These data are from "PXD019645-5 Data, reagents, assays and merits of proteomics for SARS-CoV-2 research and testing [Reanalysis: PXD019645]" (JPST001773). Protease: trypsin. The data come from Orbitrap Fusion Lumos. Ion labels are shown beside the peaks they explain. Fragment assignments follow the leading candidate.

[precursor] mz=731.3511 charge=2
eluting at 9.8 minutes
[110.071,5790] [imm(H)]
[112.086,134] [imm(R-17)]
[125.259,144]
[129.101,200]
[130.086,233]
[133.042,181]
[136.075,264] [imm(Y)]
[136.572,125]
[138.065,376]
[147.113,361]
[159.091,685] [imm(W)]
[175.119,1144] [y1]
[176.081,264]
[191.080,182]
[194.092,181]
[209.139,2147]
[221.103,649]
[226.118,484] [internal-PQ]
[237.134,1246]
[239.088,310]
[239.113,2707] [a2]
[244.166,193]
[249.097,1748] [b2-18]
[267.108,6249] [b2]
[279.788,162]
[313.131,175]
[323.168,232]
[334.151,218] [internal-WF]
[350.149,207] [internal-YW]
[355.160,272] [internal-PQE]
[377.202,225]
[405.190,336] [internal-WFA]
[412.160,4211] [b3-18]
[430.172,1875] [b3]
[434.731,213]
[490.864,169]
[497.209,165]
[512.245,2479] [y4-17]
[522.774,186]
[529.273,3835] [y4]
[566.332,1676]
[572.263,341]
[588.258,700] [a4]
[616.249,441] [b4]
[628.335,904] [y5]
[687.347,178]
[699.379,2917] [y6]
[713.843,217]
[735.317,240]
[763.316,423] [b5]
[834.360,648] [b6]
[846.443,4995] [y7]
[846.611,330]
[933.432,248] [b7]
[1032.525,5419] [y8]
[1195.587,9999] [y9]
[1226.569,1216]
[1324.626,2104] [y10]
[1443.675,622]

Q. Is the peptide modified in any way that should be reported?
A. The answer is no.

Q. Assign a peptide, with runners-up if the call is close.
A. HEYWFAVPQER, confident

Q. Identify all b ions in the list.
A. b2, b3, b4, b5, b6 and b7.

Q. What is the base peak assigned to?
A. At m/z 1195.587: y9, corresponding to the last 9 residues (YWFAVPQER), charge 1+.

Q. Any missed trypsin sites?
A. None.